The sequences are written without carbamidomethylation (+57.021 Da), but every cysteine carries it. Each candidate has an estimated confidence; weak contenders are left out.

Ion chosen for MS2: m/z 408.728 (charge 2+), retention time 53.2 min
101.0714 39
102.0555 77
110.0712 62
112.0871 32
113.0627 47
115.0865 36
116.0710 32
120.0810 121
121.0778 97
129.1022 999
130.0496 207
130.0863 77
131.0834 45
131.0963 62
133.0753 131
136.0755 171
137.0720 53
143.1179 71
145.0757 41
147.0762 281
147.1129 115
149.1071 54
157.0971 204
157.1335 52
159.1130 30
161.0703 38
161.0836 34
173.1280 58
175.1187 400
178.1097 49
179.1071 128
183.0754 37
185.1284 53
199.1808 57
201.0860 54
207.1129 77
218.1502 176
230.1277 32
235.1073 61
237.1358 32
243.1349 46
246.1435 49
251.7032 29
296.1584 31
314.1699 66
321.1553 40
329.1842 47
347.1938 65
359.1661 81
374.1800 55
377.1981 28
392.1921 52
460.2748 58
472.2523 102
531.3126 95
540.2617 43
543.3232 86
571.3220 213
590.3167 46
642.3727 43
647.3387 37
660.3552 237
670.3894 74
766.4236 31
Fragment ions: 147.11: y1 +K | 218.15: y2 +A | 347.19: y3 +E | 460.27: y4 +L | 531.31: y5 +A | 660.36: y6 +E | 157.10: b2 +GV | 130.09: y1-NH3 | 329.18: y3-H2O | 129.10: a2 | 296.16: internal EAL-H2O | 314.17: internal EAL | 102.06: E immonium
Best hit: GVEALEAK (very high, 99%)
Modifications: none | Theoretical neutral mass: 815.4389 Da | Backbone bonds with an ion: 6 of 7 | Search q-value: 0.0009 | Order taken from the database: G1-V2

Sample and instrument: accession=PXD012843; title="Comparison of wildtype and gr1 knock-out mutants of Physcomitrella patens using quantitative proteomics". Origin (species): Physcomitrium patens. Recorded for this sample: material: protonema; treatment: high light; time: 1 h; mixed genotypes: wild type background (plastid roGFP2 sensor line) and gr1 knockout. Enzyme: trypsin. Instrument = Q Exactive; fragmentation = HCD.